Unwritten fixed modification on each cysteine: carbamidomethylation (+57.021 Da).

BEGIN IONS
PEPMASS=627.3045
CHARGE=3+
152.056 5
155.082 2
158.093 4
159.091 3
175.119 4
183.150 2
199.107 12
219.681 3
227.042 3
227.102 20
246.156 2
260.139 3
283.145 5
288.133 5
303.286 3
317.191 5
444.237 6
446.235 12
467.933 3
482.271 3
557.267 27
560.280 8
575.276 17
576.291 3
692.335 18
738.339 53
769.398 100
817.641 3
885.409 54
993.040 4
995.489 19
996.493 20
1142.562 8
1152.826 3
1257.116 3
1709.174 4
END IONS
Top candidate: TWRPLDPEFYT[+27.9949]EAAR
Est. probability: 90%
Theoretical neutral mass: 1878.8901 Da
Share of listed intensity explained: 84%
From protein: Serine/threonine-protein phosphatase Pgam5, mitochondrial (pgam-5, Q09422)
Ions assigned: b6 at 769.398 | y7 at 885.409 | y6 at 738.339 | y5-H2O at 557.267 | int(PE) at 227.102 | b8 13C at 996.493 | b8 at 995.489 | y5 at 575.276 | int(PE-CO) at 199.107 | y4 at 446.235 | b9 at 1142.562 | b3 at 444.237 | y3 at 317.191 | b2 at 288.133 | y1 at 175.119 | y1-NH3 at 158.093 | a2 at 260.139 | int(RPLD) at 482.271 | imm W at 159.091 | y2 at 246.156

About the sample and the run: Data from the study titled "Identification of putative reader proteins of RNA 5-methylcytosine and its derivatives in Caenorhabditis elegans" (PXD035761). Material from Caenorhabditis elegans was analysed. Experimental condition: material: whole worm lysate, RNA bait pulldown; time: gravid adult; medium: NGM plates with E. coli HB101. The protein sample was treated with trypsin for digestion. Instrument = Q Exactive. Multiply charged fragments may be listed at their singly charged m/z, since the data were charge-deconvoluted.